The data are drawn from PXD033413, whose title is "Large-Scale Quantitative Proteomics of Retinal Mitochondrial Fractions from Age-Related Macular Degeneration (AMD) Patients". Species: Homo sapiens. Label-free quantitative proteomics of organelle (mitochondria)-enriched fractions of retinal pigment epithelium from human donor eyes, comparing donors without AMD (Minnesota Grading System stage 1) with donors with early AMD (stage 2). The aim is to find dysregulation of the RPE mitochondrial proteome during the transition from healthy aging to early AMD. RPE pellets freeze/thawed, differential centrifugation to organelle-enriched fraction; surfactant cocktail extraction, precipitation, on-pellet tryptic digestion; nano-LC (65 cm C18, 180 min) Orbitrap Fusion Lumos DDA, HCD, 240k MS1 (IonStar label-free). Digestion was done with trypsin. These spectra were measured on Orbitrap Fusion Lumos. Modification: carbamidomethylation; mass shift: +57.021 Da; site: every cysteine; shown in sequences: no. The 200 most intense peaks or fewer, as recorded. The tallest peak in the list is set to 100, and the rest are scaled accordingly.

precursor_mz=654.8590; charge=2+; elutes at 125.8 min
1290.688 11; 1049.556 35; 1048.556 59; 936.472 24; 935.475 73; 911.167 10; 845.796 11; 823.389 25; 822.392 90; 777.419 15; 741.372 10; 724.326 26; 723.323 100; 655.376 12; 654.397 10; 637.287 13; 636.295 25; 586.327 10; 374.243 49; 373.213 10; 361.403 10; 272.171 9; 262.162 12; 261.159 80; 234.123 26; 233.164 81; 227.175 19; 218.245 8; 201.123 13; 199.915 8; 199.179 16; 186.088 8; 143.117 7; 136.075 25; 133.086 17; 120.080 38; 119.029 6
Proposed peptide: FILLVSGFCPR (confidence 0.99)
PTMs: only the fixed ones; Elemental formula: C62H97N15O14S; Share of listed intensity explained: 76%; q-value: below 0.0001; Protein: Esterase OVCA2 (OVCA2, Q8WZ82); Location: 144-154; Protein's organism: Homo sapiens; Order not shown by the fragments: F1-I2, G7-C9, P10-R11
Interpreted peaks:
120.080,F immonium
199.179,internal-IL-28
227.175,internal-IL
233.164,a2
261.159,b2
262.162,b2 isotope
272.171,y2
374.243,b3
636.295,y5
723.323,y6
724.326,y6 isotope
822.392,y7
823.389,y7 isotope
935.475,y8
936.472,y8 isotope
1048.556,y9
1049.556,y9 isotope